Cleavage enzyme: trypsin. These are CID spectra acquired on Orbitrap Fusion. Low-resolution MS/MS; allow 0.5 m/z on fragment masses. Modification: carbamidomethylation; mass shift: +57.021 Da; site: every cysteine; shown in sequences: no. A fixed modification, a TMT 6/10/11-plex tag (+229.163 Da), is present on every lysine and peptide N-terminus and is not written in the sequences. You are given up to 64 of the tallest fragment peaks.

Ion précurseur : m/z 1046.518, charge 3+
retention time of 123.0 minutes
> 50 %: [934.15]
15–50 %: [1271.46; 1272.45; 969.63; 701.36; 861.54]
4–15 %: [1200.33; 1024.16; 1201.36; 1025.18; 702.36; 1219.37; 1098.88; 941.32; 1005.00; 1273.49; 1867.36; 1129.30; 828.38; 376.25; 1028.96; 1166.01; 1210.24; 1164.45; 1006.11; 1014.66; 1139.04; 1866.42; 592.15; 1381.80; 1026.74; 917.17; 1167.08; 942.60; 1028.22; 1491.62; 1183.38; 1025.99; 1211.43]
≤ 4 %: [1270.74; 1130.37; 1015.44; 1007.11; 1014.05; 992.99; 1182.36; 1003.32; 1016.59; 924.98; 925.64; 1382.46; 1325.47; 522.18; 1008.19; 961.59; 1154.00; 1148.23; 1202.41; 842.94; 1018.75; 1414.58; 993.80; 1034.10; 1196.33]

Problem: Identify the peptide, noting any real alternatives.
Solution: IIEENITSAAPSNDQDGEYCPEVK
Confidence: confident
Other candidates: none close

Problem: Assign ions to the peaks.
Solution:
376.25: y1
701.36: y4
861.54: y5
1024.16: y6
1325.47: y9
934.15: y14^2+
969.63: y15^2+
1005.00: y16^2+
1098.88: y18^2+
828.38: b5
941.32: b6
1129.30: b8
1200.33: b9
1271.46: b10
842.94: b14^2+
992.99: b17^2+
1139.04: b19^2+
1219.37: b20^2+
1182.36: b9-H2O
1183.38: b9-NH3
702.36: y4 isotope
1130.37: b8 isotope
1201.36: b9 isotope
1272.45: b10 isotope

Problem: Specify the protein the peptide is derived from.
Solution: SRSF protein kinase 2 (SRPK2, P78362), residues 301 to 324.

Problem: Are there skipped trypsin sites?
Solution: Missed cleavages: none.

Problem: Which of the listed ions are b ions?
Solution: b5, b6, b8, b9, b10, b14, b17, b19 and b20.

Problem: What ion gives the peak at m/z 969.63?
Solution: The ion at m/z 969.63 is y15^2+, corresponding to the last 15 residues (APSNDQDGEYCPEVK), charge 2+.